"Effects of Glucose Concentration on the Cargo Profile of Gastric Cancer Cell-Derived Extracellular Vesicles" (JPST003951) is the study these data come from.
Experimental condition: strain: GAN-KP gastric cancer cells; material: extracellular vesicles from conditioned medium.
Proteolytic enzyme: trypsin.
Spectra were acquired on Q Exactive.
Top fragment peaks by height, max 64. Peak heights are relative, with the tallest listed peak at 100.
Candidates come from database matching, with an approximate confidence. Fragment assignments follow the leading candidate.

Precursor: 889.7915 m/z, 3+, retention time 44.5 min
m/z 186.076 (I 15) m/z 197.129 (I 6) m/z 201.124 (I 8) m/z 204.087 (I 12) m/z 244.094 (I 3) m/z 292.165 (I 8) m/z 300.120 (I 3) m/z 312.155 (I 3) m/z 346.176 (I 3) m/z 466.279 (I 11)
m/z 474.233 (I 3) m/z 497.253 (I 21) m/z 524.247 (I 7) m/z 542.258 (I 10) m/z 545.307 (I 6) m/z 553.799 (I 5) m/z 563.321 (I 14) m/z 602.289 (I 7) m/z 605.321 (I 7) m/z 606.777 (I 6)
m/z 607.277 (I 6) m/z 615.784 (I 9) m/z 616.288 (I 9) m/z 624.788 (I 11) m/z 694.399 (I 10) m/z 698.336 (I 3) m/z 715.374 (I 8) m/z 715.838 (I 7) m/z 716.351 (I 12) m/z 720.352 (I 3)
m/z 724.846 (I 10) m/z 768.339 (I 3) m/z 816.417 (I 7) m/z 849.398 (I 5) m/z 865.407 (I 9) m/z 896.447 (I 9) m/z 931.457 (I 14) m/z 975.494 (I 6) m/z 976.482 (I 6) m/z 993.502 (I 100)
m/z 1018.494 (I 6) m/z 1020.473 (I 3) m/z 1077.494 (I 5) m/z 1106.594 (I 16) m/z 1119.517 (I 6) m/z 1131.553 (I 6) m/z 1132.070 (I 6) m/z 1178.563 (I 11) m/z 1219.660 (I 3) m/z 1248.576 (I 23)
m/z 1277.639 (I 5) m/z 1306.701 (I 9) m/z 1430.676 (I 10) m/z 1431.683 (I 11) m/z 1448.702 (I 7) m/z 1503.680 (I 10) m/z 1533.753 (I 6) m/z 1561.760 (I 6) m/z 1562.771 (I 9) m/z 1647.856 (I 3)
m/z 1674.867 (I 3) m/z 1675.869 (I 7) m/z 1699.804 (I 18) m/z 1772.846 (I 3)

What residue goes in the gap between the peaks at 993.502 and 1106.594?
The gap comes to 113.092. The residue that fits is leucine or isoleucine (L/I), residue mass 113.084.

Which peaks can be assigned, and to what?
mz,ion
201.12,internal IS
292.17,y2-H2O
300.12,internal PSD
466.28,y3
474.23,b4
497.25,y8^2+
553.80,y9^2+
602.29,b5
615.78,b11-H2O^2+
616.29,b11-H2O^2+ isotope
624.79,b11^2+
694.40,y5
698.34,b6-NH3
715.37,b6
715.84,b13-H2O^2+
724.85,b13^2+
816.42,b7
896.45,y7
931.46,b8
975.49,y8-H2O
976.48,y8-NH3
993.50,y8
1018.49,b9
1106.59,y9
1119.52,b10
1219.66,y10
1248.58,b11
1306.70,y11
1430.68,b13-H2O
1431.68,b13-NH3
1448.70,b13
1561.76,b14
1562.77,b14 isotope
1674.87,b15

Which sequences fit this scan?
SRTEQLTDSTEISLLPSDIDRYK (very high)

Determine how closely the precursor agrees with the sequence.
m/z calculated: 889.7872. Resulting error: +4.8 ppm.

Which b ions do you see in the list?
b4, b5, b6, b7, b8, b9, b10, b11, b13, b14 and b15.

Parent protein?
Glycerol-3-phosphate dehydrogenase, mitochondrial (Gpd2, Q64521), residues 607 to 629.